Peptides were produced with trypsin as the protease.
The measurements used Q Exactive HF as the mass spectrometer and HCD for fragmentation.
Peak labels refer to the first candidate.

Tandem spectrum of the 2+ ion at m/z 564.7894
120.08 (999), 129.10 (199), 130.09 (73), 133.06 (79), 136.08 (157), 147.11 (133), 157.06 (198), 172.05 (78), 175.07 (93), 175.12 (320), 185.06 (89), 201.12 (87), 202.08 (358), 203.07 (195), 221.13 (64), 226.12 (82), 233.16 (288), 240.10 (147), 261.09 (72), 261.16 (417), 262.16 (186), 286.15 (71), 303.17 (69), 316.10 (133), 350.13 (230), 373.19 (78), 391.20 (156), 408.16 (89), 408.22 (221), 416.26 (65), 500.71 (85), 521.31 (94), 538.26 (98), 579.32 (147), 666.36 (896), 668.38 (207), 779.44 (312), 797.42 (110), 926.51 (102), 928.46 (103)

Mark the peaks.
120.08 is F immonium | 136.08 is Y immonium | 175.07 is a2+ | 175.12 is y1+ | 185.06 is b2-H2O+ | 201.12 is internal IS | 203.07 is b2+ | 233.16 is internal FI-CO | 261.16 is internal FI | 286.15 is y2-NH3+ | 350.13 is b3+ | 416.26 is y3+ | 579.32 is y4+ | 666.36 is y5+ | 779.44 is y6+ | 926.51 is y7+

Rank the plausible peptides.
SDFISYLQR (prob. 99%)

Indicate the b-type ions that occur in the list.
b2 and b3.